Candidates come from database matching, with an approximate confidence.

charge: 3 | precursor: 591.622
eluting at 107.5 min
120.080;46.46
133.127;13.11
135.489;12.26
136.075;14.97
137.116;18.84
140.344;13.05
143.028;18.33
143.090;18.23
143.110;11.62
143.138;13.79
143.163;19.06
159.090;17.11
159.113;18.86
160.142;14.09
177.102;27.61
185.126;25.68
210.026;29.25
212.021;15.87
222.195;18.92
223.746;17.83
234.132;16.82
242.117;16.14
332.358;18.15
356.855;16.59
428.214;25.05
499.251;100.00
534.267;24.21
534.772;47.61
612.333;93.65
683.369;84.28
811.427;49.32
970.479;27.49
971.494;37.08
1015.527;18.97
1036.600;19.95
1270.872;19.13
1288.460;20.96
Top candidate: GFK[Label:13C(6)15N(2)]FDETEQALANER[Label:13C(6)15N(4)] (confidence 90%)
PTMs: a heavy SILAC label on K3 and a heavy SILAC label on R15
Chemical formula: C64[13C]12H115N15[15N]6O27
Calculated mass: 1771.8496 Da
Backbone bonds with an ion: 6 of 14
Source protein: Probable ATP-dependent RNA helicase DDX46 (DDX46, Q7L014)
Location: 777-791
Observed mass: 1771.844 Da
Order not fixed by the main ion series: G1-E8, N13-E14
Fragment assignments: 499.251 y4, 612.333 y5, 683.369 y6, 811.427 y7, 120.080 Imm-F, 177.102 a2, 185.126 y1, 428.214 y3

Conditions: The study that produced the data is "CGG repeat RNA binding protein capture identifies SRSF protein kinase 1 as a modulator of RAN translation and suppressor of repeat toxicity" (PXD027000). Sample source (organism): Homo sapiens. Conditions of this sample: strain: HEK293T; material: cells; extract: FLAG pull-down of PP7-tagged RNA. Enzyme: trypsin. How were the spectra acquired? On Orbitrap Fusion, using HCD.